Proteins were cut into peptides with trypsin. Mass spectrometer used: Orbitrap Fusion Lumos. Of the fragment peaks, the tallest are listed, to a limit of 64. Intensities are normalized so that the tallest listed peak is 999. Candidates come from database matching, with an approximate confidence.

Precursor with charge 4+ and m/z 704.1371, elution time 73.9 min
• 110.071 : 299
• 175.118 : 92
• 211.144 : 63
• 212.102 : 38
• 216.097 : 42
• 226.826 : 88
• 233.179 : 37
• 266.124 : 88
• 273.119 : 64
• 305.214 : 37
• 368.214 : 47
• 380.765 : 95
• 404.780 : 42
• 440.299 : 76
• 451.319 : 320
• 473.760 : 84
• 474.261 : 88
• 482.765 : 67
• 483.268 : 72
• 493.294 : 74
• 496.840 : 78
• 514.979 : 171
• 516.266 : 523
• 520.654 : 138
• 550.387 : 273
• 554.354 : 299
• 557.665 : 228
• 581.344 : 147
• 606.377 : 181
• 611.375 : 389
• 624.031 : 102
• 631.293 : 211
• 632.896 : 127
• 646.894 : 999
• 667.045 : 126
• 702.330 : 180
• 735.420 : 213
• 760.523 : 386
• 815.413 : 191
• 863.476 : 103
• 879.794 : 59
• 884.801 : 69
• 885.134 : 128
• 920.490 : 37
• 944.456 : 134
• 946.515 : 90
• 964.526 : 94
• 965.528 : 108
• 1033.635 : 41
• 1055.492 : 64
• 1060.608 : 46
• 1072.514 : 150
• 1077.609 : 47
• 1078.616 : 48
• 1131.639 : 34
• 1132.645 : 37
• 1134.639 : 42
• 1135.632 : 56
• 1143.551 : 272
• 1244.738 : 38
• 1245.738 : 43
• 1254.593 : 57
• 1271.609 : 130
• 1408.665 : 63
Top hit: (+304.21)-K(+304.21)AAIDNAIHQAQELAN(+0.98)GFHR
Match confidence: 99%
Modifications: a TMTpro tag on the N-terminus, a TMTpro tag on K1 and deamidation on N16
Molecular formula: C111[13C]14H199N33[15N]4O36
Matched intensity: 59%
Bonds covered: 16 of 19
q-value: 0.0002
Order not fixed by the main ion series: K1-A2, G17-H19
Fragment matches: 175.118 (y1), 516.266 (y4), 631.293 (y5), 702.330 (y6), 815.413 (y7), 944.456 (y8), 1072.514 (y9), 1143.551 (y10), 1271.609 (y11), 1408.665 (y12), 404.780 (b2^2), 440.299 (b3^2), 496.840 (b4^2), 554.354 (b5^2), 611.375 (b6^2), 646.894 (b7^2), 514.979 (b9^3), 557.665 (b10^3), 581.344 (b11^3), 624.031 (b12^3), 667.045 (b13^3), 1055.492 (y9-17), 1254.593 (y11-17), 266.124 (int HQ), 110.071 (immonium H), 305.214 (intact tag)